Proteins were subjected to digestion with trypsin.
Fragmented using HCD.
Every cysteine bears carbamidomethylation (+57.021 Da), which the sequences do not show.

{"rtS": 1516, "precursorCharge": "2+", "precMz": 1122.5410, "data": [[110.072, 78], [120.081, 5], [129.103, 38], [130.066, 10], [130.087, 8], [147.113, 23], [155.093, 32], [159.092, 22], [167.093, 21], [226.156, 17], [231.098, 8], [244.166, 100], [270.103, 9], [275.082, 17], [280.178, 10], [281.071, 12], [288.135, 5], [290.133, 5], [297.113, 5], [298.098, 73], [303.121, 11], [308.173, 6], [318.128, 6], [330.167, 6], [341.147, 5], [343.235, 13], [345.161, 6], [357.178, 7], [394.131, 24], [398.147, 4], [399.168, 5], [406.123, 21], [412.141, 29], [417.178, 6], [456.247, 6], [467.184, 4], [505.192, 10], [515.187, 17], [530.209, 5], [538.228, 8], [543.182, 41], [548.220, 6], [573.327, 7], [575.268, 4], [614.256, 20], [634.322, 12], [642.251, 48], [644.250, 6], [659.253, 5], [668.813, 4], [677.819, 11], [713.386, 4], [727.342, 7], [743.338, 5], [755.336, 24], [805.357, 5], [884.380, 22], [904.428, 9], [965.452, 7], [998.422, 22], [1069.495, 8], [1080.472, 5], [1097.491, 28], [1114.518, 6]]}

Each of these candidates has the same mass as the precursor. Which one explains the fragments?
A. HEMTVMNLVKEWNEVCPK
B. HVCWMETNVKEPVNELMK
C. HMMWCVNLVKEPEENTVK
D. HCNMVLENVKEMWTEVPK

Choice D, HCNMVLENVKEMWTEVPK. Matched b and y ions stand at 3 for A, 2 for B, 1 for C and 14 for D.

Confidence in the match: confident, 99%
Annotated peaks:
mz,ion
110.07,Imm-H
129.10,y1-18
130.09,y1-17
147.11,y1
159.09,Imm-W
226.16,y2-18
231.10,internal TE
244.17,y2
270.10,a2
275.08,internal CN
288.14,internal WT
290.13,internal MW-28
298.10,b2
318.13,internal MW
330.17,internal TEV
343.24,y3
345.16,internal NMV
357.18,internal LEN
394.13,b3-18
399.17,internal WTE-18
406.12,internal CNM
412.14,b3
417.18,internal WTE
456.25,internal VLEN
505.19,internal CNMV
515.19,a4
543.18,b4
548.22,internal EMWT
573.33,y5
575.27,internal KEMW
614.26,a5
642.25,b5
668.81,b11-18^2+
677.82,b11^2+
727.34,a6
743.34,b12^2+
755.34,b6
884.38,b7
998.42,b8
1069.50,a9
1080.47,b9-17
1097.49,b9